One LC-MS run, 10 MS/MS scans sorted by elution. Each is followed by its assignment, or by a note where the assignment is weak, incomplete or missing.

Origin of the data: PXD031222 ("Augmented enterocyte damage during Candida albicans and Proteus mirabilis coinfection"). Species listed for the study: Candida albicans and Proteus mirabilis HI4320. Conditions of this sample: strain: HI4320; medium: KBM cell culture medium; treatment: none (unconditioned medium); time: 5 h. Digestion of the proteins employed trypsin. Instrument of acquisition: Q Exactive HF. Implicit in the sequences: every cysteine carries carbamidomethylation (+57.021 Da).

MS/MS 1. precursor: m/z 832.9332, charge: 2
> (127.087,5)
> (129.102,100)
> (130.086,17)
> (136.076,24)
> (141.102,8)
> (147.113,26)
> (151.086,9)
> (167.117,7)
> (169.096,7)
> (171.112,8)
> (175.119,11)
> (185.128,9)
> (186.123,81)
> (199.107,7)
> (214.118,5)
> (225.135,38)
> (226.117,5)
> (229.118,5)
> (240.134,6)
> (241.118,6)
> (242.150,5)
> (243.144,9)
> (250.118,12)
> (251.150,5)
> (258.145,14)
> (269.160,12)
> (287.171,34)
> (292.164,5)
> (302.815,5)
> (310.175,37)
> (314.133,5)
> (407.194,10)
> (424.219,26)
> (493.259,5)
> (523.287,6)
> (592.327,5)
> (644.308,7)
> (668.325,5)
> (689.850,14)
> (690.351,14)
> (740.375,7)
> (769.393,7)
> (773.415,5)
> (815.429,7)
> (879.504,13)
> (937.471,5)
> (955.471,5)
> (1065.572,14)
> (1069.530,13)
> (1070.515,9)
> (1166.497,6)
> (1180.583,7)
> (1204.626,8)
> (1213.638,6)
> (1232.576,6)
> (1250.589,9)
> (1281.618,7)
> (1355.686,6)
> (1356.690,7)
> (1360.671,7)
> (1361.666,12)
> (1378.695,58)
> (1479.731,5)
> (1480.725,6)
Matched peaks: 129.102 is y1-H2O; 130.086 is y1-NH3; 136.076 is imm Y; 147.113 is y1; 169.096 is b2-NH3; 171.112 is int. TP-CO; 186.123 is b2; 199.107 is int. TP; 214.118 is int. VN; 269.160 is b3-H2O; 287.171 is b3; 292.164 is y2-H2O; 310.175 is y2; 314.133 is int. PTD; 407.194 is y3-NH3; 424.219 is y3; 523.287 is y4; 689.850 is y12^2; 690.351 is y12^2 isotope; 740.375 is y13^2; 879.504 is y7; 1065.572 is y9; 1180.583 is y10; 1355.686 is b13; 1356.690 is b13 isotope; 1361.666 is y12-NH3; 1378.695 is y12; 1479.731 is y13; 1480.725 is y13 isotope
Peptide: GKTPTDADRVTVNYK (prob. 99%)
Modified residues: none
Molecular formula: C71H117N21O25
Bonds covered: 9 of 14
Precursor neutral mass: 1663.852 Da

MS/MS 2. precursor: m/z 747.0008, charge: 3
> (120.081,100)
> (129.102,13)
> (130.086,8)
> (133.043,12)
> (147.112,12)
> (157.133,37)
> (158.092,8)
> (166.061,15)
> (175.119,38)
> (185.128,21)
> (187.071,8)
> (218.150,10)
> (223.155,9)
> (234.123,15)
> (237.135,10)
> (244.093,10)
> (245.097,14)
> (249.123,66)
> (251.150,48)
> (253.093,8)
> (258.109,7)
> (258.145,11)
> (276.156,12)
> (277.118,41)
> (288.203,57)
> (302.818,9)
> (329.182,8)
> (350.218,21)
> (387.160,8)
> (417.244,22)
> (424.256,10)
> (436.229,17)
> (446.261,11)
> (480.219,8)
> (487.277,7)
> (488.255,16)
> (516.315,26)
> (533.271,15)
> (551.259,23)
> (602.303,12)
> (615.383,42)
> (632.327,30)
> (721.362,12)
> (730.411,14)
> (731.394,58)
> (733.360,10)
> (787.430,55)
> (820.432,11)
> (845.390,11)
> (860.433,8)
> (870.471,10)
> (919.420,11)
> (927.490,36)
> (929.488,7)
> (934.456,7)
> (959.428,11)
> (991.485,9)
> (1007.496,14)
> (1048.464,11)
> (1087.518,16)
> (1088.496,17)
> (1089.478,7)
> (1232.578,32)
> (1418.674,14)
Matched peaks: 133.043 is imm C(cam); 158.092 is y1-NH3; 175.119 is y1; 223.155 is a2; 251.150 is b2; 288.203 is y2; 350.218 is b3; 417.244 is y3; 480.219 is b8^2; 487.277 is b4; 516.315 is y4; 602.303 is b5; 615.383 is y5; 730.411 is y6; 787.430 is y7; 845.390 is b7; 870.471 is y8-CH4SO; 927.490 is y9-CH4SO; 934.456 is y8; 959.428 is b8; 991.485 is y9; 1087.518 is y10-CH4SO
Peptide: LHVHDENNECGM(+15.99)GDVVEIR (prob. 99%)
Modified residues: oxidation on M12
Molecular formula: C90H143N29O34S2
Bonds covered: 15 of 18
Precursor neutral mass: 2237.981 Da

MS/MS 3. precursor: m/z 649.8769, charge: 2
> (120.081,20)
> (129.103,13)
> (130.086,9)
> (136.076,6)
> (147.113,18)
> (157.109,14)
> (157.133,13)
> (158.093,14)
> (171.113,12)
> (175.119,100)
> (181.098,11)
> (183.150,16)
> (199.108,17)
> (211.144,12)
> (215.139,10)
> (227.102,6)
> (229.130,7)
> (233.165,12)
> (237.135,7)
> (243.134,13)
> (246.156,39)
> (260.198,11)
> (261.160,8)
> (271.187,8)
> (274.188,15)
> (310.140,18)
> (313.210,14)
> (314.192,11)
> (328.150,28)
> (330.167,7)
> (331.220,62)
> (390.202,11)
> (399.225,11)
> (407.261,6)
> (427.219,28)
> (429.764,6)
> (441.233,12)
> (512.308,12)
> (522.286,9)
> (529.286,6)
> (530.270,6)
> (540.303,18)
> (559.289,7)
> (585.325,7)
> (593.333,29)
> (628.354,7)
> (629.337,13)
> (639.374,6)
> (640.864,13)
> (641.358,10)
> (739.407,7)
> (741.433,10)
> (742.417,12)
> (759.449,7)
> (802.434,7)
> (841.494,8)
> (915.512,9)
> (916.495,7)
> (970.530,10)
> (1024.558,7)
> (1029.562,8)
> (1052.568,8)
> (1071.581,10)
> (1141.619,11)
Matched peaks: 157.109 is y1-H2O; 158.093 is y1-NH3; 171.113 is int. PT-CO; 175.119 is y1; 181.098 is int. PT-H2O; 183.150 is a2; 199.108 is int. PT; 211.144 is b2; 310.140 is int. PTE-H2O; 313.210 is y2-H2O; 314.192 is y2-NH3; 328.150 is int. PTE; 330.167 is int. TEV; 331.220 is y2; 427.219 is int. PTEV; 429.764 is y7^2; 441.233 is b4; 512.308 is a5; 529.286 is y4-H2O; 530.270 is y4-NH3; 540.303 is b5; 593.333 is y10^2; 628.354 is y5-H2O; 629.337 is y5-NH3; 639.374 is int. PTEVLV; 640.864 is p-H2O^2; 641.358 is p-NH3^2; 741.433 is y6-H2O; 742.417 is y6-NH3; 759.449 is y6; 841.494 is y7-NH3; 970.530 is y8-NH3; 1071.581 is y9-NH3
Peptide: IPTEVLVTDRR (prob. 99%)
Modified residues: none
Molecular formula: C56H99N17O18
Bonds covered: 6 of 10
Precursor neutral mass: 1297.739 Da

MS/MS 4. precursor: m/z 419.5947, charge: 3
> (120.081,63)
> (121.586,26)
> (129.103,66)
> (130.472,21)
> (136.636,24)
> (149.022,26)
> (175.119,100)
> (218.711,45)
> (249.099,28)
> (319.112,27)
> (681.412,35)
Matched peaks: 129.103 is b2^2; 175.119 is y1
Peptide: KKAGLSLAEIAR (prob. 60%); else something unlisted (prob. 40%)
Precursor neutral mass: 1255.762 Da

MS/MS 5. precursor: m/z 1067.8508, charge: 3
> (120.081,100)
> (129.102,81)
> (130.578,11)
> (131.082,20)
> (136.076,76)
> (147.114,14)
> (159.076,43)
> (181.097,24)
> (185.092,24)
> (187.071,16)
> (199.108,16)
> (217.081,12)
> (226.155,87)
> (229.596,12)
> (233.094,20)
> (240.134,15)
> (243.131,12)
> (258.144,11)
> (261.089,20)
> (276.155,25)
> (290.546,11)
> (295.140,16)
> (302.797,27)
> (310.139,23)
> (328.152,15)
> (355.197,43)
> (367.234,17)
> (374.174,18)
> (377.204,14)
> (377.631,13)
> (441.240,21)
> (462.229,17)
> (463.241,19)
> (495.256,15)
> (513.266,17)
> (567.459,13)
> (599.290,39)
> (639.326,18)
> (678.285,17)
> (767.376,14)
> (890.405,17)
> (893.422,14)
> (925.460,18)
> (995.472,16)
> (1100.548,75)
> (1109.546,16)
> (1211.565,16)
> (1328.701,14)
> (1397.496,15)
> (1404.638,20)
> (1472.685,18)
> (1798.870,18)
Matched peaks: 129.102 is y1-H2O; 131.082 is a2; 136.076 is imm Y; 147.114 is y1; 159.076 is b2; 258.144 is y2-H2O; 276.155 is y2; 310.139 is int. PTE-H2O; 328.152 is int. PTE; 355.197 is int. PKE; 462.229 is y3; 463.241 is b9^2; 495.256 is b5-H2O; 513.266 is b5; 599.290 is y4; 639.326 is int. PLYQH; 890.405 is y6; 925.460 is b9; 1100.548 is y8; 1109.546 is b11-H2O; 1211.565 is y9-NH3; 1404.638 is b13
Peptide: SAPKEPSLDTTYNPTEIEQPLYQHWEK (prob. 90%)
Modified residues: none
Molecular formula: C144H213N35O48
Bonds covered: 10 of 26
Precursor neutral mass: 3200.531 Da

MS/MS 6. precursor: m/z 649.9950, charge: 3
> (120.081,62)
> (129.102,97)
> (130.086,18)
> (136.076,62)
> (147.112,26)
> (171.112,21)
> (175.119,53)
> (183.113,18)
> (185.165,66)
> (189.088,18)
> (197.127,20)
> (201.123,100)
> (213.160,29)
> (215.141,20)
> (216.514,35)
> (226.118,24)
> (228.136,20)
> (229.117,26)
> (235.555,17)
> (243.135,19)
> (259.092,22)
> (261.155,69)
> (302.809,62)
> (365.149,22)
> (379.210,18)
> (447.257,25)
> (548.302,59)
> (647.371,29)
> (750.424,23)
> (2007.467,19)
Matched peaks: 129.102 is y1-H2O; 130.086 is y1-NH3; 147.112 is y1; 185.165 is a2; 213.160 is b2; 261.155 is y2; 447.257 is y4; 548.302 is y5; 647.371 is y6
Peptide: LVNDAGQTMEELVTSVNK (prob. 90%)
Modified residues: none
Molecular formula: C81H138N22O31S
Bonds covered: 6 of 17
Precursor neutral mass: 1946.963 Da

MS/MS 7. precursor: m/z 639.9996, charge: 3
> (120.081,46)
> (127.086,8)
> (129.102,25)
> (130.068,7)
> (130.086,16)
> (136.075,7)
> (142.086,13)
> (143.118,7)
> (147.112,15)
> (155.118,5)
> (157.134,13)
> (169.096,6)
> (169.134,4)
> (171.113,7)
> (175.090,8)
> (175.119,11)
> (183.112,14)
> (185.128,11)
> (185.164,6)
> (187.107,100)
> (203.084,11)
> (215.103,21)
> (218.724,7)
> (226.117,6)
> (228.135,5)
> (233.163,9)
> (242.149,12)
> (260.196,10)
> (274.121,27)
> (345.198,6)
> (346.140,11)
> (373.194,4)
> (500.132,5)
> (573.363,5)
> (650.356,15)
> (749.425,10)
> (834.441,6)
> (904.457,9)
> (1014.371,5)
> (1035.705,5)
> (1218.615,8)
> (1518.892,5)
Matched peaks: 129.102 is y1-H2O; 130.086 is y1-NH3; 147.112 is y1; 187.107 is a2; 215.103 is b2; 242.149 is int. AAV; 260.196 is y2; 274.121 is int. MAA; 346.140 is b3; 573.363 is y5; 904.457 is y8; 1218.615 is y11
Peptide: DVMAAVLADKTDDIEALK (prob. 90%)
Modified residues: none
Molecular formula: C82H140N20O30S
Bonds covered: 7 of 17
Precursor neutral mass: 1916.977 Da

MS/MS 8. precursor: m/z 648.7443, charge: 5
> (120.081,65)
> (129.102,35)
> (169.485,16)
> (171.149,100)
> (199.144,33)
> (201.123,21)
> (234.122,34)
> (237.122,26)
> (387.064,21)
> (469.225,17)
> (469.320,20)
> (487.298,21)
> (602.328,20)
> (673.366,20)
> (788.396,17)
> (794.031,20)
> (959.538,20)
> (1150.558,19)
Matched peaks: 120.081 is imm F; 171.149 is a2; 199.144 is b2; 487.298 is y5; 602.328 is y6; 673.366 is y7; 788.396 is y8
Peptide: VVSGGTENHLFLLDLVDKDITGKDADAALGR (prob. 60%); else something unlisted (prob. 40%)
Precursor neutral mass: 3238.685 Da

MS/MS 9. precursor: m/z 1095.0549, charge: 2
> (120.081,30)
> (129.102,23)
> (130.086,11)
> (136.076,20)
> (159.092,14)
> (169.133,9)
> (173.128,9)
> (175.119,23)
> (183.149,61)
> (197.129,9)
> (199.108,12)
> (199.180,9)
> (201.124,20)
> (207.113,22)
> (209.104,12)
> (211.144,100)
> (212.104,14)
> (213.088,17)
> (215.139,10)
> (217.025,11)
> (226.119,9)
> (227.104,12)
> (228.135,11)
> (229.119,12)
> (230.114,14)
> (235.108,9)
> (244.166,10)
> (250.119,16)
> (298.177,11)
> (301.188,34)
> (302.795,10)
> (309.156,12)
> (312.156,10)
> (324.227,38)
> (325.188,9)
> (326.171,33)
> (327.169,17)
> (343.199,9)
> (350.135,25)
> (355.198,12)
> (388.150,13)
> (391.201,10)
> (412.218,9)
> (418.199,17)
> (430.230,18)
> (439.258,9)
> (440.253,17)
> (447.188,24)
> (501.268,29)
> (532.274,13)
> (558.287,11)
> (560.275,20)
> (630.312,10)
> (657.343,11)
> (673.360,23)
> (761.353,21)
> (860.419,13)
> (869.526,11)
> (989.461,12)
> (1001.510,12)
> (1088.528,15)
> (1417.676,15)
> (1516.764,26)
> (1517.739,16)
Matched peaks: 120.081 is imm F; 129.102 is y1-H2O; 130.086 is y1-NH3; 207.113 is a2; 235.108 is b2; 244.166 is y2; 301.188 is y3; 324.227 is int. PLI; 326.171 is int. DPL; 350.135 is b3; 412.218 is y4-H2O; 430.230 is y4; 439.258 is int. DPLI; 447.188 is b4; 501.268 is y5; 532.274 is a5; 560.275 is b5; 630.312 is y6; 673.360 is b6; 761.353 is y7; 860.419 is y8; 989.461 is y9; 1088.528 is y10; 1516.764 is y14
Peptide: SFDPLIVDTLVEVMEAEGPK (prob. 99%)
Modified residues: none
Molecular formula: C98H157N21O33S
Bonds covered: 14 of 19
Precursor neutral mass: 2188.095 Da

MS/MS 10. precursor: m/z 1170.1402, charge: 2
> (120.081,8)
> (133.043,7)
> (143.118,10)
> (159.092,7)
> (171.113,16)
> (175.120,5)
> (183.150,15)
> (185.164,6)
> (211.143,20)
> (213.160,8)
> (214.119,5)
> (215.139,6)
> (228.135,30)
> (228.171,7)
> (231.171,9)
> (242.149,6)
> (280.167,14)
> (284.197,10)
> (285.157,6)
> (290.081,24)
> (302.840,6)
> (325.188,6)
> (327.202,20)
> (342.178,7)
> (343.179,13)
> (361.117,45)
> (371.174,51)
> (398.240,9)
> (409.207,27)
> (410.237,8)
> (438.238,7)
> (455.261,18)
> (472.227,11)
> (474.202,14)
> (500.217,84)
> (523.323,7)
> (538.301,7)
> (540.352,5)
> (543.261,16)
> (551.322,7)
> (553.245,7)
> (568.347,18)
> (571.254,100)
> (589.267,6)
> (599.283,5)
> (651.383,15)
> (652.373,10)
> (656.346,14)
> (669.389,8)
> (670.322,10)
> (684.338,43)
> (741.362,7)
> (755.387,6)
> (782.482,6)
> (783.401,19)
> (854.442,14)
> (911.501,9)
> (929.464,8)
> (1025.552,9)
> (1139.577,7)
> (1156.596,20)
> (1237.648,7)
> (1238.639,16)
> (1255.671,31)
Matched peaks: 133.043 is imm C(cam); 213.160 is y2-H2O; 228.135 is b2; 231.171 is y2; 242.149 is int. AGL; 284.197 is y3-H2O; 285.157 is int. NVA; 327.202 is b3; 342.178 is int. NVAG; 361.117 is int. CEA; 371.174 is int. PLC; 398.240 is b4; 438.238 is b5-NH3; 455.261 is b5; 474.202 is int. ENMV; 500.217 is int. PLCE; 540.352 is a6; 551.322 is b6-NH3; 568.347 is b6; 571.254 is int. PLCEA; 651.383 is b7-H2O; 652.373 is b7-NH3; 669.389 is b7; 684.338 is int. PLCEAI; 782.482 is b8; 1025.552 is b10; 1139.577 is b11-NH3; 1156.596 is b11; 1237.648 is b12-H2O; 1238.639 is b12-NH3; 1255.671 is b12
Peptide: INVAGLTLENMVPLCEAIVAVL (prob. 99%)
Modified residues: only the fixed ones
Molecular formula: C104H179N25O31S2
Bonds covered: 11 of 21
Precursor neutral mass: 2338.266 Da